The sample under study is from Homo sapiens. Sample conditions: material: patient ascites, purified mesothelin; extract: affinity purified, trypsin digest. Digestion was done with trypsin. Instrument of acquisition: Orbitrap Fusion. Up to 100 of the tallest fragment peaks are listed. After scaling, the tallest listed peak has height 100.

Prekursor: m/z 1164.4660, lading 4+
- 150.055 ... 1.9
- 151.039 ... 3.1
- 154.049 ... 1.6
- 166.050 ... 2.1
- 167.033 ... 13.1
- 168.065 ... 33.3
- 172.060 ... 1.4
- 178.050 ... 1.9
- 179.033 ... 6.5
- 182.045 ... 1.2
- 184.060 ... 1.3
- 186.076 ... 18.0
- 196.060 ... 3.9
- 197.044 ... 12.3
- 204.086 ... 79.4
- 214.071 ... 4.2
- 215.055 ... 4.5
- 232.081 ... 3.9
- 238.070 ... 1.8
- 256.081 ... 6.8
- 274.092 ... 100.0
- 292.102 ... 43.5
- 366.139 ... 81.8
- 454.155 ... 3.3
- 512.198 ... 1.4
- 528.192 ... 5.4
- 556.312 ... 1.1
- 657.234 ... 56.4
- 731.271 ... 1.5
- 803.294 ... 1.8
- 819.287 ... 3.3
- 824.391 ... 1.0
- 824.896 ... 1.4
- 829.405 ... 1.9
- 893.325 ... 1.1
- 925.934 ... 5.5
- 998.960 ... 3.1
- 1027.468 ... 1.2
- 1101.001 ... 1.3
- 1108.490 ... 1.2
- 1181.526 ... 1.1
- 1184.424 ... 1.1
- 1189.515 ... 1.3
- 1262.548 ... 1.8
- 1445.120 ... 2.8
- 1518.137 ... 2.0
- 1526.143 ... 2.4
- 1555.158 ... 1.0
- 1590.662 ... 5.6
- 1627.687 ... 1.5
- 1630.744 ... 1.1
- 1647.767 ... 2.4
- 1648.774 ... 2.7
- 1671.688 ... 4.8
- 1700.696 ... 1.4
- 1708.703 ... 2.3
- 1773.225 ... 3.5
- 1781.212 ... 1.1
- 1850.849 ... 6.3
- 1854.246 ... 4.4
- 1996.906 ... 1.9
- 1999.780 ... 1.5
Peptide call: unknown
Measured neutral mass: 4653.835 Da